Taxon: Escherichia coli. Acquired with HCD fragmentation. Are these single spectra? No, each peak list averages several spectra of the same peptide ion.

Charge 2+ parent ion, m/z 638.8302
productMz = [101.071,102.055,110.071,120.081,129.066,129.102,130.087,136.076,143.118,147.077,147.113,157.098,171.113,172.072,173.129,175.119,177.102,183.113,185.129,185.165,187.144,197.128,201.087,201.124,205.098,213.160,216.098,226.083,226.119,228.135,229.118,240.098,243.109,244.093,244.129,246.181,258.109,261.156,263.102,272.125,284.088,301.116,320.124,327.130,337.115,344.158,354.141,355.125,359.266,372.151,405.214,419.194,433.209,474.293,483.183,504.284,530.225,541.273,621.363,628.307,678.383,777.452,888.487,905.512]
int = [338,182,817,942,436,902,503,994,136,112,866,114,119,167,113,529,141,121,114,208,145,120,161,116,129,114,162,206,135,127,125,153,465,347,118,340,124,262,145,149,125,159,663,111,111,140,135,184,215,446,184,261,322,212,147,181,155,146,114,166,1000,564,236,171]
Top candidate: AGNEQVGFDLVK - 99%
Elemental formula: C56H89N15O19 | Monoisotopic mass: 1275.6459 Da | Cleavages seen: 10 of 11 | Order not fixed by the main ion series: A1-G2
Ion assignments:
  147.113 y1
  246.181 y2
  359.266 y3
  474.293 y4
  621.363 y5
  678.383 y6
  777.452 y7
  905.512 y8
  129.066 b2
  243.109 b3
  372.151 b4
  129.102 y1-H2O
  130.087 y1-NH3
  888.487 y8-NH3
  226.083 b3-NH3
  354.141 b4-H2O
  355.125 b4-NH3
  483.183 b5-NH3
  101.071 a2
  344.158 a4
  157.098 int(VG)
  172.072 int(GN)
  177.102 int(GF-CO)
  185.165 int(LV-CO)
  201.124 int(DL-CO)
  205.098 int(GF)
  213.160 int(LV)
  216.098 int(NE-CO)
  228.135 int(QV)
  229.118 int(DL)
  240.098 int(EQ-H2O)
  244.093 int(NE)
  258.109 int(EQ)
  263.102 int(FD)
  301.116 int(GNE)
  320.124 int(GFD)
  419.194 int(VGFD)
  433.209 int(GFDL)
  102.055 Imm-E
  120.081 Imm-F